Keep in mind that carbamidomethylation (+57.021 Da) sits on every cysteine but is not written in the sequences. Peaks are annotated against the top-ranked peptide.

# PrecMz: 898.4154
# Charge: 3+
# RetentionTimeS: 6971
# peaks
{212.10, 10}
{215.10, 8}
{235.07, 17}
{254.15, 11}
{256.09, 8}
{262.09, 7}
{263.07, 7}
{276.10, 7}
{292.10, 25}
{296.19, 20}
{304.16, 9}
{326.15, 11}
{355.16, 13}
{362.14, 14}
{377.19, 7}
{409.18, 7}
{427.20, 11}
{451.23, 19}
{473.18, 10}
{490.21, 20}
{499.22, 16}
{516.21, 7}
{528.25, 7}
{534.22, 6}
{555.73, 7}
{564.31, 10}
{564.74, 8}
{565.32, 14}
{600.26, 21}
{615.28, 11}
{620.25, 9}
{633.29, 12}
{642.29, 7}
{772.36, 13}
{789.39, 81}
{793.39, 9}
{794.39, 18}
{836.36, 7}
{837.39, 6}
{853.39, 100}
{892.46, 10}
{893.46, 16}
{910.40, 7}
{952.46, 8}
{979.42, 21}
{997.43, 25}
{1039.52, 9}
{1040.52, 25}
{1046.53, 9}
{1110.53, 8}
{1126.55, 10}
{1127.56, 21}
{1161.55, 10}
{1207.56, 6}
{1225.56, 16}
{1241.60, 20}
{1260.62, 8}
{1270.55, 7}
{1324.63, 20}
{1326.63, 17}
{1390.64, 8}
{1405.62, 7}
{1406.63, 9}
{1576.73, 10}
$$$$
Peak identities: 528.25 [y4] | 642.29 [y5 +N] | 853.39 [y7 +PN] | 427.20 [y7++] | 952.46 [y8 +V] | 1110.53 [y10 +GT] | 1225.56 [y11 +D] | 1324.63 [y12 +V] | 534.22 [b5] | 633.29 [b6 +V] | 910.40 [b8 +YN] | 997.43 [b9 +S] | 1270.55 [b12 +MAA] | 789.39 [y7-CH4SO] | 836.36 [y7-NH3] | 1046.53 [y10-CH4SO] | 1161.55 [y11-CH4SO] | 1207.56 [y11-H2O] | 1260.62 [y12-CH4SO] | 254.15 [b3-H2O] | 516.21 [b5-H2O] | 615.28 [b6-H2O] | 979.42 [b9-H2O] | 1576.73 [b16-CH4SO] | 326.15 [internal-PNN] | 362.14 [internal-VM[Oxidation]D] | 377.19 [internal-VYN] | 473.18 [internal-PNNM[Oxidation]] | 620.25 [internal-PNNM[Oxidation]F]
Candidates, best first: {"ATVM[Oxidation]DVYNSMAAVVDGTVPNNM[Oxidation]FSK": 0.99}
Modifications: oxidation on M4 and oxidation on M22; Observed mass: 2692.224 Da

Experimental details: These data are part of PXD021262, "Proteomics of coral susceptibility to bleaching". Conditions of this sample: organism: Montipora capitata; material: coral tissue and skeletal matrix. Protease for the digest: trypsin. MS/MS on Q Exactive, fragmentation by HCD.